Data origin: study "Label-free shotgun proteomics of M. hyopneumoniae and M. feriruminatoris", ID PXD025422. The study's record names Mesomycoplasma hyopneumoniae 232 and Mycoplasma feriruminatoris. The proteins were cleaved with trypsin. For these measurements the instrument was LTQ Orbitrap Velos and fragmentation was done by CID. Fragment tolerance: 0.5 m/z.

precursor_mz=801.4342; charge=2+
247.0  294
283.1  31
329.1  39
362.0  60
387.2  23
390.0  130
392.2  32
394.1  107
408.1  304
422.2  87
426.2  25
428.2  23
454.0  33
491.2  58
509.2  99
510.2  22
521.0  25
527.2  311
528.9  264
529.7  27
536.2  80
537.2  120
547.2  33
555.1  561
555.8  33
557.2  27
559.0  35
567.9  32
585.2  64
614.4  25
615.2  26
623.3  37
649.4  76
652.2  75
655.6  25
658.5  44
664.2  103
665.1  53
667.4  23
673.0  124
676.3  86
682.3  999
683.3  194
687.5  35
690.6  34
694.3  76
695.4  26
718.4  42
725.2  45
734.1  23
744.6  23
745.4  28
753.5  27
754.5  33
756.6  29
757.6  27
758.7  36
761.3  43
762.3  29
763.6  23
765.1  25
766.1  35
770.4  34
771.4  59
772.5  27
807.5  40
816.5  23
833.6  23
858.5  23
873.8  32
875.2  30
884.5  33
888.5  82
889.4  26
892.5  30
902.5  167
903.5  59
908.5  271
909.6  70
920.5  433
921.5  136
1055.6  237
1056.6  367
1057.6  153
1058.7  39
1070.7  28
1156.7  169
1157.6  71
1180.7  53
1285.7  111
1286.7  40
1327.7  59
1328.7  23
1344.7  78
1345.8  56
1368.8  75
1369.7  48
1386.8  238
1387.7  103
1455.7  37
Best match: SKTETFIIPYFQK
Reliability: near certain, 99%
Modified residues: none | Formula: C77H116N16O21 | Explained intensity: 46% | Bond coverage: 11 of 12 | Protein match: P146 adhesin like-protein, p97 paralog (p146, Q5ZZM3) | Position in protein: 578-590 | Species: Mesomycoplasma hyopneumoniae | Measured neutral mass: 1600.854 Da | Stretches of unproven order: S1-K2
Peak labels: 422.2 [y3], 428.2 [b4-H2O], 509.2 [b9 2+], 547.2 [b5], 585.2 [y4], 664.2 [y5-H2O or b11 2+], 676.3 [b6-H2O], 682.3 [y5], 683.3 [y5 isotope], 694.3 [b6], 695.4 [b6 isotope], 807.5 [b7], 892.5 [a8], 902.5 [b8-H2O], 908.5 [y7], 909.6 [y7 isotope], 920.5 [b8], 921.5 [b8 isotope], 1055.6 [y8], 1156.7 [y9], 1157.6 [y9 isotope], 1180.7 [b10], 1285.7 [y10], 1286.7 [y10 isotope], 1327.7 [b11], 1328.7 [b11 isotope], 1368.8 [y11-H2O], 1386.8 [y11], 1387.7 [y11 isotope], 1455.7 [b12]